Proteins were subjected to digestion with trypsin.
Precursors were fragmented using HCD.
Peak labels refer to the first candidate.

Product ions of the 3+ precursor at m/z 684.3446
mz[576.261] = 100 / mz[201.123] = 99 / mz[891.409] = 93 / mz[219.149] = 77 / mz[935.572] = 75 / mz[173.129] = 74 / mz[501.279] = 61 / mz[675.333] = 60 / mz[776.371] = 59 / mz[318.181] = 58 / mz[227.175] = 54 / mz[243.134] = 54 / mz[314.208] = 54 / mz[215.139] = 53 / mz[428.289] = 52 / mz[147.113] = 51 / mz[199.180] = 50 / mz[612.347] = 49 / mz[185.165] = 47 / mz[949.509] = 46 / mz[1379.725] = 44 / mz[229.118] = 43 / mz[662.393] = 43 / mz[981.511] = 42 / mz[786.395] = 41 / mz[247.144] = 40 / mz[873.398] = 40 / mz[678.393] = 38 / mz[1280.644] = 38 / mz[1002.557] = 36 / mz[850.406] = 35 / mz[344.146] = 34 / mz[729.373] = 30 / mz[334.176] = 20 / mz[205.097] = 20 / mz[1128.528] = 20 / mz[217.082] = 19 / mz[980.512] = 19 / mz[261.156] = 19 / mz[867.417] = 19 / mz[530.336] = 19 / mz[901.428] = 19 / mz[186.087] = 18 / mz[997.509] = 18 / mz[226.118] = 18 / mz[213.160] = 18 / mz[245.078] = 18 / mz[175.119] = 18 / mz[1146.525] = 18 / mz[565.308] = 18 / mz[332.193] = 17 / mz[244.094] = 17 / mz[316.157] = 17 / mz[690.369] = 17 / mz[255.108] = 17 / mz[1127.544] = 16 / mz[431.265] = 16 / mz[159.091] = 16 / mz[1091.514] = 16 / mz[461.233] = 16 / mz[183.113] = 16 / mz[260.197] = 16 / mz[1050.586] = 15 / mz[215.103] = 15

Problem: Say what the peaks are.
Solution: 147.11 is y1 +K, 261.16 is y2 +N, 332.19 is y3 +A, 461.23 is y4 +E, 576.26 is y5 +D, 675.33 is y6 +V, 776.37 is y7 +T, 891.41 is y8 +D, 1091.51 is y10 +SI, 867.42 is y16²⁺, 205.10 is b2 +FG, 318.18 is b3 +L, 431.27 is b4 +L, 530.34 is b5 +V, 873.40 is y8-H2O, 344.15 is internal VDE

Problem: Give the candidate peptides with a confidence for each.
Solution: FGLLVDSVESIDTVDEANK
Probability: 99%

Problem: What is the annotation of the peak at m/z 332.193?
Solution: That's y3 at m/z 332.193, in other words the last 3 residues (ANK), charge 1+.

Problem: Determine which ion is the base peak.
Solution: The signal at m/z 576.261 is annotated y5: the last 5 residues (DEANK), charge 1+.

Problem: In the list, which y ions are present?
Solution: y1, y2, y3, y4, y5, y6, y7, y8, y10 and y16.